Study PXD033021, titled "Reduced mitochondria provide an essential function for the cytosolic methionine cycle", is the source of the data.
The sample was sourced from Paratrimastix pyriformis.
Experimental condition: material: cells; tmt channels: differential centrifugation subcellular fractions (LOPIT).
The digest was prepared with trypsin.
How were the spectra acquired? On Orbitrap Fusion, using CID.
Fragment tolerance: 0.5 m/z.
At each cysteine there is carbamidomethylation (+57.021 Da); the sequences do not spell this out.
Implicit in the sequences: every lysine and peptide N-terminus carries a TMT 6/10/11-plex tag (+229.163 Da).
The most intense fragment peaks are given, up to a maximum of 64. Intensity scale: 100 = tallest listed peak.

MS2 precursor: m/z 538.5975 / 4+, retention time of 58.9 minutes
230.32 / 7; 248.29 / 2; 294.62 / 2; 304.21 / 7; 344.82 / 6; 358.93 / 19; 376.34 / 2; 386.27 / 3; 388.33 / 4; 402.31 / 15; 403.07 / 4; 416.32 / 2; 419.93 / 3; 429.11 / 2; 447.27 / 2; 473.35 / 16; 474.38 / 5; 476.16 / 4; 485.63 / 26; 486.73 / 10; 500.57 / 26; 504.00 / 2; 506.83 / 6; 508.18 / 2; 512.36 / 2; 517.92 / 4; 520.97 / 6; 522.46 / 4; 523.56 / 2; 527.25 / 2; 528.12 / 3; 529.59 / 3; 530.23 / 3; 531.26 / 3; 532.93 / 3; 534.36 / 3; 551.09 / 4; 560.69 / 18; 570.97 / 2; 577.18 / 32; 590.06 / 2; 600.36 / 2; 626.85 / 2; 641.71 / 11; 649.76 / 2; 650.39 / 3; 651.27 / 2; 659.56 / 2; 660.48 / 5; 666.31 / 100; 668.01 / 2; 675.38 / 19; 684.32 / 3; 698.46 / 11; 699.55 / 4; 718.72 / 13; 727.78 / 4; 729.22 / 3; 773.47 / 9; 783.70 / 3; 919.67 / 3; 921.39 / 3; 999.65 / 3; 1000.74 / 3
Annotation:
376.34  y1
473.35  y2
698.46  y4
577.18  y6^2
675.38  y8^2
358.93  b2^2
402.31  b3^2
999.65  b5
500.57  b5^2
485.63  b7^3
560.69  b9^3
666.31  y8-H2O^2 or y8-NH3^2
718.72  y9^2 or b7-H2O^2
474.38  y2 13C
699.55  y4 13C
Shortlist:
1. KESPVPKPQPK, 99%
Mods: only the fixed ones; Chemical formula: C88[13C]16H175N19[15N]4O24; Error: +0.5 ppm; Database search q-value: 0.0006; Species: Paratrimastix pyriformis